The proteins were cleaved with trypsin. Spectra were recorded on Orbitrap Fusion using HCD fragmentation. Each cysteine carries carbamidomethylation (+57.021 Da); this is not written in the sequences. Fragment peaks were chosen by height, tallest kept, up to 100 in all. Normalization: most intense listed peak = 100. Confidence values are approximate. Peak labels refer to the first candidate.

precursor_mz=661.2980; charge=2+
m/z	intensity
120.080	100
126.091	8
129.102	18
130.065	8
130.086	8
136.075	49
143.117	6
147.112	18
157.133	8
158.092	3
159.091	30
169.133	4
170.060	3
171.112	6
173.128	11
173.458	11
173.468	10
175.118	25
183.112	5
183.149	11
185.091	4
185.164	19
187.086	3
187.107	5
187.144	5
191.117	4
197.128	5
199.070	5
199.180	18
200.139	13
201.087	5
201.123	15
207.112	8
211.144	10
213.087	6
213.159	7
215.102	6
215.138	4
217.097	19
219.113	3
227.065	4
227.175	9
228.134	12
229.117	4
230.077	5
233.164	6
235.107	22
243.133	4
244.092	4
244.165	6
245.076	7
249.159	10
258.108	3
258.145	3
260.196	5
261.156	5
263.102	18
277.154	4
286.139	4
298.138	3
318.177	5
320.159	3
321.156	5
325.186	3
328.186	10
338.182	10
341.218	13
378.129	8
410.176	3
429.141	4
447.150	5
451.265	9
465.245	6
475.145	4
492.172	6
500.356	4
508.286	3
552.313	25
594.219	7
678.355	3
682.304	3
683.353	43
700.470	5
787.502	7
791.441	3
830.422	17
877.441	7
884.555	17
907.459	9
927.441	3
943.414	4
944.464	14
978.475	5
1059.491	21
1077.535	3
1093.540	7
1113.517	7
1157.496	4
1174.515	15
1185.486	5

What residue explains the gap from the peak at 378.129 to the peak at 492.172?
Difference 114.043, in line with asparagine (N) (residue mass 114.043).

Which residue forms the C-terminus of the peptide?
Arginine, i.e. R.

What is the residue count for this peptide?
Length: 10 residues.

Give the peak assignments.
- y1 +R, 175.118
- y2 +Y, 338.182
- y3 +L, 451.265
- y4 +T, 552.313
- y5 +M, 683.353
- y6 +F, 830.422
- y7 +N, 944.464
- y8 +D, 1059.491
- y9 +D, 1174.515
- b2 +FD, 263.102
- b3 +D, 378.129
- b4 +N, 492.172
- y1-NH3, 158.092
- y2-NH3, 321.156
- y7-NH3, 927.441
- y9-NH3, 1157.496
- b4-NH3, 475.145
- a2, 235.107
- internal TL-CO, 187.144
- internal TL-H2O, 197.128
- internal TL, 215.138
- internal DN, 230.077
- internal LY-CO, 249.159
- internal LY, 277.154
- imm F, 120.080
- imm Y, 136.075

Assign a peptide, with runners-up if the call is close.
FDDNFMTLYR, 0.99

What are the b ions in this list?
b2, b3 and b4.

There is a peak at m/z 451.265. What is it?
You are looking at y3 at m/z 451.265, which corresponds to the last 3 residues (LYR), charge 1+.

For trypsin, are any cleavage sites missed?
It has none.

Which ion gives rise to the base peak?
Peak at m/z 120.080, assigned imm F: the immonium ion of phenylalanine.